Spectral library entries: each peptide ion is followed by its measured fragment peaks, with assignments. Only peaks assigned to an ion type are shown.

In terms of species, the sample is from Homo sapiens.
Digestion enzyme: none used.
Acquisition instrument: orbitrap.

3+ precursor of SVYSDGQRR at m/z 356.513
<pre>
84.045	2 [imm(Q-NH3)]
112.087	3 [imm(R-NH3)]
136.076	23 [imm(Y)]
159.113	51 [a2]
175.120	6 [y1]
187.108	6 [b2]
223.108	5 [internal YS-CO]
251.103	10 [internal YS]
316.167	2 [y5^2]
499.271	3 [y4-NH3]
516.300	37 [y4]
614.302	4 [y5-NH3]
701.333	8 [y6-NH3]
718.358	12 [y6]
863.413	9 [y7-H2O]
881.423	100 [y7]
980.490	5 [y8]
</pre>
Chance of being right: 99%